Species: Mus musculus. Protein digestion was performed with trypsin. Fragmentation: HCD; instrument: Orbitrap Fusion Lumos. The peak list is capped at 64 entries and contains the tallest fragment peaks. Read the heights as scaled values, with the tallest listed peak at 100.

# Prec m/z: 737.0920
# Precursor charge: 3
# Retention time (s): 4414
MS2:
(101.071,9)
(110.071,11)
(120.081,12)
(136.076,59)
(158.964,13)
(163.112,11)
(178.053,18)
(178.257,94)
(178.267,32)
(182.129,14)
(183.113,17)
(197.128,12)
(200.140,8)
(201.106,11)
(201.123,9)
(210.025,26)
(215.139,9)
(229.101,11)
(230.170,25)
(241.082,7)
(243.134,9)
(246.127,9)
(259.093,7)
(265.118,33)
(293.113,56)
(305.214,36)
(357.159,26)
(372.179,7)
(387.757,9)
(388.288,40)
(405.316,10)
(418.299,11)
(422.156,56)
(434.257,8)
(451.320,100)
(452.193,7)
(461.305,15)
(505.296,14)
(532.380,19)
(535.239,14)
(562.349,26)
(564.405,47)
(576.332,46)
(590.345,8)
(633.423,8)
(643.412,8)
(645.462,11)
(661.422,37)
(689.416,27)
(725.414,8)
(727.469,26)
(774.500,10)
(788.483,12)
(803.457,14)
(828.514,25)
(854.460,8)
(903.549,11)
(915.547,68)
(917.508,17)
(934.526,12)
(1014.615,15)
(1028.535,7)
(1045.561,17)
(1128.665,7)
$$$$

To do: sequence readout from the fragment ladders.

The uncharged mass of the precursor at m/z 737.0920 (3+) is 2208.254 Da.

y series, C-terminal residue first, counted from water plus a proton (19.018):
y1 451.320: +432.302 = K(+304.21)
y2 564.405: +113.085 = L/I
y3 727.469: +163.064 = Y
y4 828.514: +101.045 = T
y5 915.547: +87.033 = S
y6 1014.615: +99.068 = V
Mass difference, last y ion to MH+: 1194.65 = unidentified residues

b ions in order from the N-terminus, measured from a proton (1.007):
b2 293.113: +292.106 = possibly E + Y
b3 422.156: +129.043 = E
b4 535.239: +113.083 = L/I

Across the two ladders, b 535.239 to the complement of y 1014.615: 660.41 = unidentified residues

Result: [292.106]EL[660.41]VSTYLK(tmtpro), incomplete where a mass is shown. Mass does not tell L from I, so L stands for either.

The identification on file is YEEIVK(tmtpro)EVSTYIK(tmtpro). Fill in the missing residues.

Gap 292.106 -> YE (292.106)
Gap 660.41 -> VK(tmtpro)E (660.413)
Whole peptide: calculated 2208.254 Da, measured 2208.254.

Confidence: 99%
Peak annotations: 136.076 [imm. Y] | 265.118 [a2] | 293.113 [b2] | 305.214 [whole tag] | 372.179 [EEI internal] | 422.156 [b3] | 451.320 [y1] | 535.239 [b4] | 564.405 [y2] | 643.412 [VK(tmtpro)E-18 internal] | 645.462 [IVK(tmtpro) internal] | 661.422 [VK(tmtpro)E internal] | 727.469 [y3] | 774.500 [EIVK(tmtpro) internal] | 788.483 [y8^2] | 828.514 [y4] | 915.547 [y5] | 1014.615 [y6]